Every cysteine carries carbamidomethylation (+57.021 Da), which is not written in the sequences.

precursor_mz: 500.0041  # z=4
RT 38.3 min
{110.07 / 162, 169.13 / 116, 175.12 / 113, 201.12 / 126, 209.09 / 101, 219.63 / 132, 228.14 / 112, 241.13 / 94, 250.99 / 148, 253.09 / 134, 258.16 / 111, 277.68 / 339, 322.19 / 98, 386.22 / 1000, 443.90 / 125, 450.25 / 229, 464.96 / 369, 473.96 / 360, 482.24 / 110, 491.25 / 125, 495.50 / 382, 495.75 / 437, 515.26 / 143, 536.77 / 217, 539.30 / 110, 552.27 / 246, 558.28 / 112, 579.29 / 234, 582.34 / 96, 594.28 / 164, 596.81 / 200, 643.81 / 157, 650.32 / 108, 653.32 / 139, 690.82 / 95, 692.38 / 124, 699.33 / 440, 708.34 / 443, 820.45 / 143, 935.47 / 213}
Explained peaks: 175.12 y1 +R | 322.19 y2 +F | 450.25 y3 +Q | 579.29 y4 +E | 692.38 y5 +L | 935.47 y7 +DQ | 536.77 y8^2 +H | 594.28 y9^2 +D | 643.81 y10^2 +V | 708.34 y11^2 +E | 699.33 y11-H2O^2 | 110.07 immonium H
Call: KKQPVEVDHDQLEQFR at M+1
Probability correct: 0.45
Alternative assignments: KKQ[+0.9840]PVEVDHDQLEQFR [0.45]
Deamidation and a 13C precursor both add about 1 Da.
Organism: Homo sapiens

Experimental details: Sampled organism(s): Homo sapiens. Fragmentation was done with HCD.